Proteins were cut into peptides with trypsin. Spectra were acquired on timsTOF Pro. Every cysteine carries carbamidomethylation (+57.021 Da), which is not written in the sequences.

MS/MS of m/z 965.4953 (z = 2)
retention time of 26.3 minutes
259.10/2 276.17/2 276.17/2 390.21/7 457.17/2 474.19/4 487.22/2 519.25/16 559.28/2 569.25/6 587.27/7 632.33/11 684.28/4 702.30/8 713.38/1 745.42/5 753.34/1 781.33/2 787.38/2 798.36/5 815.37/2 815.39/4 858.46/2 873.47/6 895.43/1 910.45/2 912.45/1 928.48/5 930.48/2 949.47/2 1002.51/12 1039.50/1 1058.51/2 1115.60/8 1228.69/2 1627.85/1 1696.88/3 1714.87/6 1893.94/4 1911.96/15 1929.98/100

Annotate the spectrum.
- y_2 +TR, 276.17
- y_3 +N, 390.21
- y_4 +E, 519.25
- y_5 +I, 632.33
- y_6 +L, 745.42
- y_7 +Q, 873.47
- y_8 +E, 1002.51
- y_9 +I, 1115.60
- y_10 +L, 1228.69
- y_14, 1627.85
- y_15 +S, 1714.87
- b_5, 474.19
- b_6 +L, 587.27
- b_7 +D, 702.30
- b_8 +L, 815.39
- b_9 +I, 928.48
- y_15-H2O, 1696.88
- b_5-NH3, 457.17
- b_7-H2O, 684.28
- b_8-NH3, 798.36
- b_9-H2O, 910.45
- b_10-H2O, 1039.50
- a_6, 559.28
- prec, 1929.98
- internal-SGN, 259.10

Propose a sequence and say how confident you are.
* NTSGNLDLIEQLIENTR: 99%

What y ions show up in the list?
y2, y3, y4, y5, y6, y7, y8, y9, y10, y14 and y15.